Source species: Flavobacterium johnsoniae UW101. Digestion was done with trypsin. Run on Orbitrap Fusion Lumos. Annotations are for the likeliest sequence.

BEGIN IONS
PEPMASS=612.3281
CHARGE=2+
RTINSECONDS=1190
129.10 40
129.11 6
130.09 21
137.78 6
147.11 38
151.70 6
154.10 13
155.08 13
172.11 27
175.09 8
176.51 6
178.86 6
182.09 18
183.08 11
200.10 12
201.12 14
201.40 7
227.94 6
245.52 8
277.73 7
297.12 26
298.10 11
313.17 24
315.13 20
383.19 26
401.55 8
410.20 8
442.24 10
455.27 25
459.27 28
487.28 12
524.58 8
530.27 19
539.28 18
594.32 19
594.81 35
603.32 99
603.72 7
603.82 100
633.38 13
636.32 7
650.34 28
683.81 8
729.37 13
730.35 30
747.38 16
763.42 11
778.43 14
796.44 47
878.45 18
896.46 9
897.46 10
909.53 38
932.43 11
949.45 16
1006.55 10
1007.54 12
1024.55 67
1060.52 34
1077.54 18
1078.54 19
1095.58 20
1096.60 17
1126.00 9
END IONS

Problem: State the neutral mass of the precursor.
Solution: 1222.642 Da, from (m/z − 1.00728) × 2.

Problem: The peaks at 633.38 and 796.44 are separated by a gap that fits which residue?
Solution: The gap equals 163.06 and corresponds to tyrosine (Y), which has a residue mass of 163.06.

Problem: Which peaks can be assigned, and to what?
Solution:
  129.10 y1-H2O
  130.09 y1-NH3
  147.11 y1
  172.11 a2
  182.09 b2-H2O
  183.08 b2-NH3
  200.10 b2
  297.12 b3-H2O
  298.10 b3-NH3
  315.13 b3
  410.20 b4-H2O
  455.27 y6 2+
  459.27 y3-H2O
  487.28 internal-RW[Oxidation]K
  530.27 b8-H2O 2+
  539.28 b8 2+
  603.32 precursor-H2O 2+
  603.82 precursor-H2O 2+ isotope
  633.38 y4
  650.34 internal-YRW[Oxidation]K
  729.37 b6-H2O
  730.35 b6-NH3
  747.38 b6
  796.44 y5
  909.53 y6
  932.43 b7-NH3
  949.45 b7
  1006.55 y7-H2O
  1024.55 y7
  1060.52 b8-NH3
  1077.54 b8
  1078.54 b8 isotope
  1095.58 y8

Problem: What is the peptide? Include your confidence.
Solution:
1. QADIYRW[Oxidation]KK [fairly confident]

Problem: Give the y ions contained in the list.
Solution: y1, y4, y5, y6, y7 and y8.

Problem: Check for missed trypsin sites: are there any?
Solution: Missed cleavage count: 2; located after R6 and K8.

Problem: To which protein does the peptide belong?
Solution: RagB/SusD domain protein (Fjoh_4815, A5FAF6), residues 495 to 503.

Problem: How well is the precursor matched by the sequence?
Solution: The calculated value is m/z 612.3302, and the resulting error is -3.4 ppm.